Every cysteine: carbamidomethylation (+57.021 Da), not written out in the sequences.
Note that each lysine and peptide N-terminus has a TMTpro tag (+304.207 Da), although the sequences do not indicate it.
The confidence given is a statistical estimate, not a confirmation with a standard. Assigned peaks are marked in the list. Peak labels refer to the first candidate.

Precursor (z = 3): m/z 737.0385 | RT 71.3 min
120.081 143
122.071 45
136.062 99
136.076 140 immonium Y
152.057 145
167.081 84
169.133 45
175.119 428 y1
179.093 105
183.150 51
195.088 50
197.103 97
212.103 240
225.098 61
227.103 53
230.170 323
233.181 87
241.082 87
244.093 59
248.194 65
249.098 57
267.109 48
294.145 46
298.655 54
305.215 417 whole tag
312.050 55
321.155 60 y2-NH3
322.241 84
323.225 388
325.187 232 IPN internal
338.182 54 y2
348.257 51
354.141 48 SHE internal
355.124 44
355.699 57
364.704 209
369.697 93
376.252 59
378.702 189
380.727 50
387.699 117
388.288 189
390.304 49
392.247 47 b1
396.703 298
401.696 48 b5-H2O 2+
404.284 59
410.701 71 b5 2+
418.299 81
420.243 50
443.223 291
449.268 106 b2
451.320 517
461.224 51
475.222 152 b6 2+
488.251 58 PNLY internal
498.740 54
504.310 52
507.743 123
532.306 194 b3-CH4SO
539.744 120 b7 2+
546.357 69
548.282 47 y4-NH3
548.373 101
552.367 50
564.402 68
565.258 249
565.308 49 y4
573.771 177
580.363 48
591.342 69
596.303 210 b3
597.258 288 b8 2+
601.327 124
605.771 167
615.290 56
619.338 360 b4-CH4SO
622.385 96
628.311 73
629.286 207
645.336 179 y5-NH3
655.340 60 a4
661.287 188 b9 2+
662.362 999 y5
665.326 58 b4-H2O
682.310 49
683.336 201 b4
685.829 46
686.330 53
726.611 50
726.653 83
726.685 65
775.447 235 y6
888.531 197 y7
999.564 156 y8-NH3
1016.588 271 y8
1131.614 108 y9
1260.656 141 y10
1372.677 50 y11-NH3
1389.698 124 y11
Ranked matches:
- SGM[+15.9949]SHEEDQLIPNLYR, probability 0.99
Modifications: oxidation on M3
Molecular formula: C88[13C]7H150N24[15N]2O32S
Monoisotopic mass: 2208.0806 Da
Explained intensity: 46%
Cleavages seen: 14 of 15
Taxon: Mus musculus
Measured neutral mass: 2208.094 Da
Order not fixed by the main ion series: N13-L14

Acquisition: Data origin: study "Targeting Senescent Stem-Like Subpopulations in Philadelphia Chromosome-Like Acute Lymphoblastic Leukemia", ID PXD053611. Sample origin: Mus musculus. Sample details: run type: fraction series; material: leukemia cells from xenograft; health: CRLF2-rearranged Ph-like B-cell acute lymphoblastic leukemia; treatment: ruxolitinib in vivo; extract: TiO2 phosphopeptide enrichment; mixed channels: ruxolitinib 0, 3, 7, 28, 56 days in two xenograft models; fraction: 10. Protease: trypsin. These are HCD spectra acquired on Q Exactive HF.